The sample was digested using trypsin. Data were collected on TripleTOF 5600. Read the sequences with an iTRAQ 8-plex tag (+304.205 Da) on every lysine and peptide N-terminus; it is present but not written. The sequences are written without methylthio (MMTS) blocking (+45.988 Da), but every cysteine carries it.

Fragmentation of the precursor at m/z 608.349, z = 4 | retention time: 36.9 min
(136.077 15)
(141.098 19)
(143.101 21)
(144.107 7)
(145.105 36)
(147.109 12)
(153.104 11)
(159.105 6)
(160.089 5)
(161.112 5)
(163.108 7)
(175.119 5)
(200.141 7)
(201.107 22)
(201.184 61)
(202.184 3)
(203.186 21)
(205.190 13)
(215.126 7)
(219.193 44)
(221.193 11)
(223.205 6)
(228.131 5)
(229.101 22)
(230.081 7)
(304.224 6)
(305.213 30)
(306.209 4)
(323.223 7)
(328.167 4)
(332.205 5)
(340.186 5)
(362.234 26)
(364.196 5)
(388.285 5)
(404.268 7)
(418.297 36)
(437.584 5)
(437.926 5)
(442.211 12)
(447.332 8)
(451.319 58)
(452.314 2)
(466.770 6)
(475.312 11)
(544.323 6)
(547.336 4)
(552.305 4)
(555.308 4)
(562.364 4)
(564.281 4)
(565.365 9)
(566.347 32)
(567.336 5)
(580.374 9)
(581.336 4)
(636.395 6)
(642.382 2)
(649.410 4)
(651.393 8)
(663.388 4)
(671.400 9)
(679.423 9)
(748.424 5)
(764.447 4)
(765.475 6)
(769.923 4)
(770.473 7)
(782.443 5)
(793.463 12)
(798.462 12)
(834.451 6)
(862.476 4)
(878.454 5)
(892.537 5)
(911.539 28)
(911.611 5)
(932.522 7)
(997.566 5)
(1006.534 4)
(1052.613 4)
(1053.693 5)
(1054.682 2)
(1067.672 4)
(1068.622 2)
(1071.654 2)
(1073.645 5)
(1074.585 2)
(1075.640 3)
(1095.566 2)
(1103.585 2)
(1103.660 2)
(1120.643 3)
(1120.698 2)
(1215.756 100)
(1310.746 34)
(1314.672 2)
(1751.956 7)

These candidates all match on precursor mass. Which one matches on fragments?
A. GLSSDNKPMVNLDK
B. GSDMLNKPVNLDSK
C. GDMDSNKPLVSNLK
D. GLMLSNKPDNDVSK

Best fit: A
b and y ions matched to peaks: 12 for A, 2 for B, 3 for C and 3 for D.

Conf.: 99%
Labelled peaks:
451.319,y1
566.347,y2
679.423,y3
793.463,y4
892.537,y5
1120.643,y7
362.234,b1
475.312,b2
878.454,b6
1310.746,b7
769.923,b9++
1751.956,b11
552.305,y7-NH3++
447.332,a2
328.167,int(PMV)
442.211,int(PMVN)
305.213,tag ion